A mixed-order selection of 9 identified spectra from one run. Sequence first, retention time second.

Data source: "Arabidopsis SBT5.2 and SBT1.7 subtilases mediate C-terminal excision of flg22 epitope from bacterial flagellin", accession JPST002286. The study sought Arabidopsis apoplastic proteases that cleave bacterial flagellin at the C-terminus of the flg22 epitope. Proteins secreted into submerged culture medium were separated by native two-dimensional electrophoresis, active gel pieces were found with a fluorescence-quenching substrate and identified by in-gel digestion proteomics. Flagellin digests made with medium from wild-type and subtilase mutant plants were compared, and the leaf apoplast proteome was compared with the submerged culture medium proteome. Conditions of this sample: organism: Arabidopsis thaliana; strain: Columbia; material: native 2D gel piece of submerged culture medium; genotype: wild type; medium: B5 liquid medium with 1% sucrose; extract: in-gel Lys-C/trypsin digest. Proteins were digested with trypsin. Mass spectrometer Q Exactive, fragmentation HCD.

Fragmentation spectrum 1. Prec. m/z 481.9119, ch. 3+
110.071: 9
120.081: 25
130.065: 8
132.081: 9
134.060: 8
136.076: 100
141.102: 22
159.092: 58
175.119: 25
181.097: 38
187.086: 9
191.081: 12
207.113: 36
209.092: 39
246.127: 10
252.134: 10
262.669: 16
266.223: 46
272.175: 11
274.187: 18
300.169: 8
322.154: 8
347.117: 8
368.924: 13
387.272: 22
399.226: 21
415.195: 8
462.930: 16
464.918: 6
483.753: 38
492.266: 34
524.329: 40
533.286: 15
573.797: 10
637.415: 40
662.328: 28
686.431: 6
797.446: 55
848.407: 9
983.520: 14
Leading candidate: EPAYWC[Carbamidomethyl]LHIVR (99%)
Matched peaks:
y1	175.119
y2	274.187
y3	387.272
y4	524.329
y4 2+	262.669
y5	637.415
y6	797.446
y6 2+	399.226
y7	983.520
y7 2+	492.266
y8 2+	573.797
y7-NH3 2+	483.753
b2-H2O	209.092
WC[Carbamidomethyl] internal	347.117
H immonium	110.071
Y immonium	136.076
W immonium	159.092
Elution time: 24.2 minutes

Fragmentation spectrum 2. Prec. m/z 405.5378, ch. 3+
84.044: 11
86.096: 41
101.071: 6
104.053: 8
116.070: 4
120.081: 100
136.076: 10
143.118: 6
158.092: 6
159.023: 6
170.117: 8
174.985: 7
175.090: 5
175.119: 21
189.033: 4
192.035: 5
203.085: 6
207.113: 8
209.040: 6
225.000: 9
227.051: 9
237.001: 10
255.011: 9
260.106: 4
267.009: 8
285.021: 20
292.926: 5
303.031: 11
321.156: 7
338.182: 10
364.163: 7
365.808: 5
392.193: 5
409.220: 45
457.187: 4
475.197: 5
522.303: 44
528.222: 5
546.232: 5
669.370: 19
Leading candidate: MAGSQAFLAYR (99%)
Matched peaks:
y1	175.119
y2	338.182
y3	409.220
y4	522.303
y5	669.370
b2	203.085
b3	260.106
b5	475.197
b6	546.232
y1-NH3	158.092
y2-NH3	321.156
y3-NH3	392.193
b5-H2O	457.187
b6-H2O	528.222
a2	175.090
Q-NH3 immonium	84.044
L/I immonium	86.096
Q immonium	101.071
M immonium	104.053
F immonium	120.081
Y immonium	136.076
Elution time: 21.6 minutes

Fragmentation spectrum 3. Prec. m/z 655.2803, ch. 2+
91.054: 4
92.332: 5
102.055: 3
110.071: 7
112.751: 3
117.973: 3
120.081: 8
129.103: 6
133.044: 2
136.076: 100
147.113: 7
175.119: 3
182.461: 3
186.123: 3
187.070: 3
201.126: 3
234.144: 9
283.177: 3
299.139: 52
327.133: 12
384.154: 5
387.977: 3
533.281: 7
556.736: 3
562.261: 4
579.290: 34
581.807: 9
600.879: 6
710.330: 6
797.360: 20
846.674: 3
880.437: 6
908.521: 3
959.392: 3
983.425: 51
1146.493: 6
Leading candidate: YYGESMPYGSR (99%)
Matched peaks:
y1	175.119
y5	579.290
y6	710.330
y7	797.360
y9	983.425
y10	1146.493
b2	327.133
b3	384.154
y5-NH3	562.261
a2	299.139
GE internal	187.070
E immonium	102.055
Y immonium	136.076
Elution time: 17.5 minutes

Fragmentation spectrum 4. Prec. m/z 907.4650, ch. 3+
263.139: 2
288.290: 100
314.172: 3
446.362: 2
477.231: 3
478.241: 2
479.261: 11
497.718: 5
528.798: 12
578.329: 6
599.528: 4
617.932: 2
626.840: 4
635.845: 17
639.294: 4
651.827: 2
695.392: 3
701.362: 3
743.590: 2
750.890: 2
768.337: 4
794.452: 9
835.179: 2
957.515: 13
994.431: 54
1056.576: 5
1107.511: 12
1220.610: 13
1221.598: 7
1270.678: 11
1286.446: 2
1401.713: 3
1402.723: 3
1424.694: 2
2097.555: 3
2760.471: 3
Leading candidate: QERPLAVYVVDMVLLPEEMFGER (99%)
Matched peaks:
y5	639.294
y6	768.337
y8	994.431
y8 2+	497.718
y9	1107.511
y10	1220.610
b6	695.392
b7	794.452
b8	957.515
b8 2+	479.261
b9	1056.576
b9 2+	528.798
b10 2+	578.329
b11	1270.678
b11 2+	635.845
b12	1401.713
b12 2+	701.362
b13 2+	750.890
y11-NH3 2+	651.827
b11-H2O 2+	626.840
VY internal	263.139
VVD internal	314.172
YVVD internal	477.231
b12 isotope	1402.723
Elution time: 44.6 minutes

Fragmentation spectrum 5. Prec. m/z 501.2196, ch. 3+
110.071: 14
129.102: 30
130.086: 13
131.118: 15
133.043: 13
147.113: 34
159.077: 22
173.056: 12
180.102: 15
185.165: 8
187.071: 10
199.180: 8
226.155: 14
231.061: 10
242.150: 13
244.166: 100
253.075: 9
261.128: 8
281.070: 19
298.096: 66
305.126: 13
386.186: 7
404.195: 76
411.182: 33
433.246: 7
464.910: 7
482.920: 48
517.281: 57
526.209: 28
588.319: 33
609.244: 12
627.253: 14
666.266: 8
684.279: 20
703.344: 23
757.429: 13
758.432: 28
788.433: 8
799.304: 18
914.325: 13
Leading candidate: C[Carbamidomethyl]HIDTGDDAIC[Carbamidomethyl]PK (99%)
Matched peaks:
y1	147.113
y2	244.166
y3	404.195
y4	517.281
y5	588.319
y6	703.344
b2	298.096
b3	411.182
b4	526.209
b5	627.253
b6	684.279
b7	799.304
b8	914.325
y1-H2O	129.102
y1-NH3	130.086
y2-H2O	226.155
y3-H2O	386.186
b5-H2O	609.244
b5-H2O 2+	305.126
b6-H2O	666.266
a1	133.043
TG internal	159.077
GD internal	173.056
DA internal	187.071
DD internal	231.061
H immonium	110.071
Elution time: 13.6 minutes

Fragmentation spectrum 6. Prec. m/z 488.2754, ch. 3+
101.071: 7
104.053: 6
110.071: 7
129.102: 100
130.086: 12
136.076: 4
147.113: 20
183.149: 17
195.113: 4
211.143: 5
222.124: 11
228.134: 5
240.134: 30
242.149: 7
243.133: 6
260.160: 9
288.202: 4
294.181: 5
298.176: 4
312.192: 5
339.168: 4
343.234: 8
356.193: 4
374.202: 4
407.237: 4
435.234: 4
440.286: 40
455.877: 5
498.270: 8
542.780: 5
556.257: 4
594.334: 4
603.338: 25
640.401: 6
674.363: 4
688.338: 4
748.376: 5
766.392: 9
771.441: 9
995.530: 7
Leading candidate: EKPISHMTVPPVK (99%)
Matched peaks:
y1	147.113
y3	343.234
y4	440.286
y6	640.401
y7	771.441
y9	995.530
y9 2+	498.270
y11 2+	603.338
y1-H2O	129.102
y1-NH3	130.086
y6-NH3 2+	312.192
y11-H2O 2+	594.334
b2-H2O	240.134
b6-H2O	674.363
PI-CO internal	183.149
PP internal	195.113
PI internal	211.143
VPP internal	294.181
PIS internal	298.176
PISH internal	435.234
M immonium	104.053
H immonium	110.071
Elution time: 13.6 minutes

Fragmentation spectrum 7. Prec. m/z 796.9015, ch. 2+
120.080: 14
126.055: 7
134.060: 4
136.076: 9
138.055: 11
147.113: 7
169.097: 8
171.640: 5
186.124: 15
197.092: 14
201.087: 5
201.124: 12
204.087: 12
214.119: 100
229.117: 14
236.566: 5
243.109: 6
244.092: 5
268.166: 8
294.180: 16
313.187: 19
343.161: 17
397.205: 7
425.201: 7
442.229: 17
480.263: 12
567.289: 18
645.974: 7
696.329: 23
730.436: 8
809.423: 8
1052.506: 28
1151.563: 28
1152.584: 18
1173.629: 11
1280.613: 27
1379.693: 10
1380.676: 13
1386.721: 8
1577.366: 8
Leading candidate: VNVEVDQIESWFK (99%)
Matched peaks:
y1	147.113
y2	294.180
y3	480.263
y4	567.289
y5	696.329
y6	809.423
y8	1052.506
y9	1151.563
y10	1280.613
y11	1379.693
b2	214.119
b3	313.187
b4	442.229
b2-NH3	197.092
b4-NH3	425.201
a2	186.124
VE-CO internal	201.124
VE internal	229.117
DQ internal	244.092
NVE internal	343.161
F immonium	120.080
Elution time: 34.1 minutes

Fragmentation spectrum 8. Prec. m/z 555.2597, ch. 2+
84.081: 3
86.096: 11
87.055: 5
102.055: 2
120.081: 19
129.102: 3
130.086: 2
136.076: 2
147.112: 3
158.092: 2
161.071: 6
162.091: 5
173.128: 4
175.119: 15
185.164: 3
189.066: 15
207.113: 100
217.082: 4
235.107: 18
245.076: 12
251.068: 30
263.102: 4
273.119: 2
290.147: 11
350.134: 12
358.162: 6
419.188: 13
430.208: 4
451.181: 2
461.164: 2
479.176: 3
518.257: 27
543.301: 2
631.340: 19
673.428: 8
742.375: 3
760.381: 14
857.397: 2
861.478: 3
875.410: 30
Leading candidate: SFDELVEDR (99%)
Matched peaks:
y1	175.119
y2	290.147
y3	419.188
y4	518.257
y5	631.340
y6	760.381
y7	875.410
b2	235.107
b3	350.134
b4	479.176
y1-NH3	158.092
y2-NH3	273.119
y6-H2O	742.375
y7-H2O	857.397
b4-H2O	461.164
a2	207.113
a4	451.181
DE-CO internal	217.082
DE internal	245.076
FD internal	263.102
DEL internal	358.162
L/I immonium	86.096
E immonium	102.055
F immonium	120.081
Elution time: 21.5 minutes

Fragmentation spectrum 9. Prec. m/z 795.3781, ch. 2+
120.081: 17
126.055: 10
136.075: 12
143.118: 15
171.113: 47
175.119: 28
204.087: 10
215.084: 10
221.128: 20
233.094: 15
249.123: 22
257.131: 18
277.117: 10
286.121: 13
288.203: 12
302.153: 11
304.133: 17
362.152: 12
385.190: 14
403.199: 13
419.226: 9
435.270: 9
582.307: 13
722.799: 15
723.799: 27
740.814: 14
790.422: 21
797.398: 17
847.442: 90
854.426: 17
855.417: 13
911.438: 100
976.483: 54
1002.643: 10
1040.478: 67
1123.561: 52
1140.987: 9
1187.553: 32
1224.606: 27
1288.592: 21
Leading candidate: VAMTFEGGSQM[Oxidation]FLR (99%)
Matched peaks:
y1	175.119
y2	288.203
y3	435.270
y4	582.307
y6	797.398
y7	854.426
y8	911.438
y9	1040.478
y10	1187.553
y11	1288.592
b2	171.113
b3	302.153
b4	403.199
y7-CH4SO	790.422
y8-CH4SO	847.442
y9-CH4SO	976.483
y11-CH4SO	1224.606
b4-H2O	385.190
a2	143.118
MT-H2O internal	215.084
TF-CO internal	221.128
MT internal	233.094
TF internal	249.123
FE internal	277.117
AMT-H2O internal	286.121
AMT internal	304.133
F immonium	120.081
Elution time: 24.8 minutes